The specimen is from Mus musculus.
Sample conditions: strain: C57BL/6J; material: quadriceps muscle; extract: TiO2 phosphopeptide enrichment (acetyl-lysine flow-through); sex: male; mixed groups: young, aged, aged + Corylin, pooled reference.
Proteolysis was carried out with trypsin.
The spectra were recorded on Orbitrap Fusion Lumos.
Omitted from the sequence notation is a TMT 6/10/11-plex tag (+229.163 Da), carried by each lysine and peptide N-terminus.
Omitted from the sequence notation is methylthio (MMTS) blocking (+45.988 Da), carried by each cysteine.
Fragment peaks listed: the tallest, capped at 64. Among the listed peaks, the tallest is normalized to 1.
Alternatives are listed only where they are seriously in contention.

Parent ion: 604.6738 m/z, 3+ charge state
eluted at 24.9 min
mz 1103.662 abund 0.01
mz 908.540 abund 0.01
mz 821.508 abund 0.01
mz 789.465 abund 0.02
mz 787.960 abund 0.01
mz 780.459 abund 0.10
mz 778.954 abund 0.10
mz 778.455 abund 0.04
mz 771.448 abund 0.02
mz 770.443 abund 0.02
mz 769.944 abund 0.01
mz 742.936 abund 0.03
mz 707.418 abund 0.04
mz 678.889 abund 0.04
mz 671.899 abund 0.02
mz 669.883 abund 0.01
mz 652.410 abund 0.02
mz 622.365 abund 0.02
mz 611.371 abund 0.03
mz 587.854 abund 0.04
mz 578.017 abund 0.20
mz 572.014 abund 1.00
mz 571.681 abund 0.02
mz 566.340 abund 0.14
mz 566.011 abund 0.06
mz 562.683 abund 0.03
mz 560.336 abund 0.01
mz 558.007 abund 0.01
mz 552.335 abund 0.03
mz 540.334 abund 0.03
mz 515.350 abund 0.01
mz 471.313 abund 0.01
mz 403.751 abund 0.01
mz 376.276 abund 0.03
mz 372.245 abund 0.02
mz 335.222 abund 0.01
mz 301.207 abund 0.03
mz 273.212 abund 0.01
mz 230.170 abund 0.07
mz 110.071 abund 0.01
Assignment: AAVS[Phospho]APLSHHRK (99%)
Monoisotopic mass: 1810.9973 Da; Explained intensity: 64%; Cleavages seen: 8 of 11; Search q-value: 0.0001; Neutral mass: 1811.000 Da; Residues the ladder does not order: P6-S8, H10-R11
Fragment ions: H immonium = 110.071, tag ion = 230.170, a1 = 273.212, b1 = 301.207, y3 2+ = 335.222, b2 = 372.245, y1 = 376.276, y4 2+ = 403.751, b3 = 471.313, y2-NH3 = 515.350, b4-H3PO4 = 540.334, y7 2+ = 552.335, p-H3PO4 3+ = 572.014, y8 2+ = 587.854, b5-H3PO4 = 611.371, y9-H3PO4 2+ = 622.365, y3-NH3 = 652.410, b11-H3PO4 2+ = 669.883, y10-H3PO4 2+ = 671.899, y11-H3PO4 2+ = 707.418, y4-NH3 = 789.465, b7-H3PO4 = 821.508, b8-H3PO4 = 908.540, y7 = 1103.662